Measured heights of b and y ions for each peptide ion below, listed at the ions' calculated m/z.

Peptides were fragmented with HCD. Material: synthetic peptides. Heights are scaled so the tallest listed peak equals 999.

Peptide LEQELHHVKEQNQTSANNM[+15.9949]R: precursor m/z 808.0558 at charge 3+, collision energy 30
-----
243.134;166 "b(2)+"
371.193;112 "b(3)+"
405.182;175 "y(7)++"
500.235;106 "b(4)+"
613.319;116 "b(5)+"
621.277;91 "y(5)+"
686.354;79 "b(11)++"
708.309;227 "y(6)+"
718.831;161 "y(12)++"
743.376;108 "b(12)++"
750.378;155 "b(6)+"
768.365;88 "y(13)++"
807.405;109 "b(13)++"
809.357;999 "y(7)+"
836.895;104 "y(14)++"
857.929;84 "b(14)++"
887.437;104 "b(7)+"
905.424;142 "y(15)++"
937.416;156 "y(8)+"
986.505;161 "b(8)+"
-----

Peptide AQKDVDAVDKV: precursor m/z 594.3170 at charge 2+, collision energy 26
-----
200.103;609 "b(2)+"
246.181;281 "y(2)+"
328.198;52 "b(3)+"
361.208;296 "y(3)+"
443.225;171 "b(4)+"
460.277;78 "y(4)+"
494.769;664 "y(9)++"
531.314;305 "y(5)+"
535.777;143 "b(10)++"
542.293;181 "b(5)+"
558.798;126 "y(10)++"
646.341;189 "y(6)+"
657.320;234 "b(6)+"
728.357;139 "b(7)+"
745.409;210 "y(7)+"
827.426;360 "b(8)+"
860.436;717 "y(8)+"
942.453;606 "b(9)+"
988.531;999 "y(9)+"
1070.548;32 "b(10)+"
-----

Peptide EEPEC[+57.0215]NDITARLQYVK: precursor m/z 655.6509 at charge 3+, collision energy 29
-----
147.113;177 "y(1)+"
246.181;58 "y(2)+"
259.092;162 "b(2)+"
409.245;39 "y(3)+"
489.790;59 "y(8)++"
546.332;174 "y(9)++"
603.846;61 "y(10)++"
660.867;174 "y(11)++"
740.882;576 "y(12)++"
805.404;377 "y(13)++"
853.930;999 "y(14)++"
978.573;61 "y(8)+"
1091.657;19 "y(9)+"
-----

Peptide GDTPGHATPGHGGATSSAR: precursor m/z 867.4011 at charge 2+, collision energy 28
-----
175.119;17 "y(1)+"
521.268;21 "y(5)+"
565.237;117 "b(6)+"
636.274;151 "b(7)+"
653.816;93 "y(14)++"
706.348;70 "y(8)+"
730.853;708 "y(16)++"
737.321;356 "b(8)+"
781.377;999 "y(17)++"
997.481;577 "y(11)+"
1028.454;34 "b(11)+"
1098.529;234 "y(12)+"
1169.566;213 "y(13)+"
-----

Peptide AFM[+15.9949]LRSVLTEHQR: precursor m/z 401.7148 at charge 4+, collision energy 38
-----
175.119;999 "y(1)+"
219.113;99 "b(2)+"
220.622;309 "y(3)++"
303.178;489 "y(2)+"
335.667;81 "y(5)++"
411.221;181 "b(7)++"
440.236;893 "y(3)+"
569.279;498 "y(4)+"
619.852;163 "y(10)++"
651.337;86 "b(11)++"
670.327;720 "y(5)+"
783.411;206 "y(6)+"
969.511;50 "y(8)+"
-----

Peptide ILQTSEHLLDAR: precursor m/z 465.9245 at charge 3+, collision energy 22
-----
175.119;8 "y(1)+"
227.175;316 "b(2)+"
246.156;313 "y(2)+"
355.234;43 "b(3)+"
361.183;31 "y(3)+"
362.709;25 "y(6)++"
405.211;8 "b(7)++"
427.230;8 "y(7)++"
456.282;10 "b(4)+"
461.753;7 "b(8)++"
470.746;74 "y(8)++"
474.267;46 "y(4)+"
521.270;355 "y(9)++"
575.809;16 "b(10)++"
585.299;999 "y(10)++"
587.351;35 "y(5)+"
641.841;559 "y(11)++"
724.410;27 "y(6)+"
809.415;12 "b(7)+"
853.453;8 "y(7)+"
940.485;27 "y(8)+"
1041.532;15 "y(9)+"
-----

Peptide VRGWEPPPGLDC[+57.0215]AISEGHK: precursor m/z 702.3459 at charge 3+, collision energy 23
-----
147.113;122 "y(1)+"
314.664;63 "b(5)++"
363.190;678 "b(6)++"
411.716;225 "b(7)++"
451.213;158 "y(8)++"
460.243;146 "b(8)++"
470.236;73 "y(4)+"
488.754;191 "b(9)++"
499.278;107 "b(4)+"
508.727;279 "y(9)++"
545.296;215 "b(10)++"
557.268;345 "y(5)+"
565.269;100 "y(10)++"
628.320;999 "b(5)+"
642.306;133 "y(12)++"
670.352;325 "y(6)+"
682.824;203 "b(12)++"
718.343;253 "b(13)++"
725.373;285 "b(6)+"
739.359;968 "y(14)++"
741.389;167 "y(7)+"
774.885;122 "b(14)++"
818.401;70 "b(15)++"
822.426;121 "b(7)+"
882.922;100 "b(16)++"
901.420;294 "y(8)+"
911.433;107 "b(17)++"
925.431;105 "y(17)++"
976.500;225 "b(9)+"
979.963;91 "b(18)++"
1003.481;143 "y(18)++"
1016.447;333 "y(9)+"
1089.584;144 "b(10)+"
1129.531;98 "y(10)+"
1186.552;209 "y(11)+"
1204.611;116 "b(11)+"
1283.605;270 "y(12)+"
-----

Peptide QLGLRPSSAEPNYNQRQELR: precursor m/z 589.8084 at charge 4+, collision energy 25
-----
175.119;40 "y(1)+"
242.150;38 "b(2)+"
288.203;60 "y(2)+"
439.893;329 "y(10)+++"
553.789;27 "y(8)++"
610.810;79 "y(9)++"
648.993;65 "y(16)+++"
659.337;999 "y(10)++"
686.687;32 "y(17)+++"
690.344;20 "b(18)+++"
705.695;572 "y(18)+++"
723.858;40 "y(11)++"
743.389;68 "y(19)+++"
759.376;37 "y(12)++"
802.892;34 "y(13)++"
894.935;16 "y(15)++"
-----

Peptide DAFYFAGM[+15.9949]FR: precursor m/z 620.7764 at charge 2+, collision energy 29
-----
187.071;329 "b(2)+"
322.187;44 "y(2)+"
334.140;545 "b(3)+"
497.203;65 "b(4)+"
526.244;416 "y(4)+"
597.281;629 "y(5)+"
744.350;999 "y(6)+"
907.413;640 "y(7)+"
-----

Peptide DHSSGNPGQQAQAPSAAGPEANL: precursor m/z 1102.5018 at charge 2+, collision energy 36
-----
246.145;107 "y(2)+"
253.093;504 "b(2)+"
317.182;94 "y(3)+"
340.125;197 "b(3)+"
427.157;56 "b(4)+"
484.179;99 "b(5)+"
540.229;92 "b(11)++"
543.277;523 "y(5)+"
598.222;999 "b(6)+"
600.299;380 "y(6)+"
639.777;88 "b(13)++"
671.336;134 "y(7)+"
695.274;88 "b(7)+"
742.373;80 "y(8)+"
752.296;152 "b(8)+"
880.354;351 "b(9)+"
926.458;453 "y(10)+"
997.495;99 "y(11)+"
1008.413;338 "b(10)+"
1079.450;264 "b(11)+"
1207.509;300 "b(12)+"
1278.546;367 "b(13)+"
-----